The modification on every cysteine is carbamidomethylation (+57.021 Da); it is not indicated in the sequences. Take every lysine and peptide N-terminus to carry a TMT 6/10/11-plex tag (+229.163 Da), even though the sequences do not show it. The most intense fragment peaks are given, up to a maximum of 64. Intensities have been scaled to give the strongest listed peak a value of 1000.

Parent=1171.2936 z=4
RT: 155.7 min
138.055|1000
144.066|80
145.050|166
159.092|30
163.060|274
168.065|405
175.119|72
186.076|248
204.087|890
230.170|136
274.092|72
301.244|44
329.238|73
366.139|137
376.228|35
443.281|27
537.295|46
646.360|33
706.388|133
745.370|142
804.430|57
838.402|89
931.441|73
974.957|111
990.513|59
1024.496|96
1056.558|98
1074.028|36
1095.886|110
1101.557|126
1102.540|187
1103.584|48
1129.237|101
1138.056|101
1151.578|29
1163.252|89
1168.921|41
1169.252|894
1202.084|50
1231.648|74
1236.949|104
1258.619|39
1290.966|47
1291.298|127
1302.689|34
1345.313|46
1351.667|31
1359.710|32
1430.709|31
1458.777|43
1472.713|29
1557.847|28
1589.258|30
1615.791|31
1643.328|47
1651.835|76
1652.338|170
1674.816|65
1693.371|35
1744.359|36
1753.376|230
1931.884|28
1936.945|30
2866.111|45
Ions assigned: 175.119 [y1 +R]; 706.388 [y6]; 537.295 [y9++ +PNR]; 745.370 [y13++]; 838.402 [y15++ +GE]; 931.441 [y16++ +W]; 974.957 [y17++ +S]; 1024.496 [y18++ +V]; 1074.028 [y19++ +V]; 1102.540 [y20++ +G]; 1138.056 [y21++ +A]; 1202.084 [y22++ +Q]; 1258.619 [y23++ +L]; 1351.667 [y24++ +W]; 1430.709 [y26++ +GT]; 329.238 [b1 +V]; 443.281 [b2 +N]; 1056.558 [y9-NH3]; 1472.713 [y13-NH3]; 1931.884 [y17-NH3]; 301.244 [a1]; 138.055 [HexNAc fragment oxonium]; 144.066 [HexNAc fragment oxonium]; 168.065 [HexNAc-2H2O oxonium]; 186.076 [HexNAc-H2O oxonium]; 204.087 [HexNAc oxonium]; 366.139 [HexHexNAc oxonium]; 1101.557 [Y0+++]; 1169.252 [Y1+++]; 1236.949 [Y2+++]; 1290.966 [Y3+++]; 1651.835 [Y0++]; 1753.376 [Y1++]; 159.092 [immonium W]; 230.170 [intact tag]; 1291.298 [Y3+++ isotope]; 1652.338 [Y0++ isotope]
Sequences that fit:
#1 VN(HexNAc2Hex6)GTWLQAGVVSWGEGCAQPNRPGIYTR picked at isotope +1 (0.90)
Calculated monoisotopic mass: 4680.1374 Da; Backbone bonds with an ion: 16 of 27; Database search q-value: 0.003; Residues the ladder does not order: G3-T4, G14-E15, G16-Q19, P20-R22, P23-T27

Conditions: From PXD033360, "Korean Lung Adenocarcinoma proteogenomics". The sample was prepared from Homo sapiens. Sample conditions: material: lung tissue; clinical group: never-smoker lung adenocarcinoma without EGFR or ALK alteration; extract: tryptic peptides, high-pH reversed-phase fraction, global proteome; fraction: 7. Peptides were produced with trypsin as the protease. Which instrument and fragmentation? Q Exactive and HCD.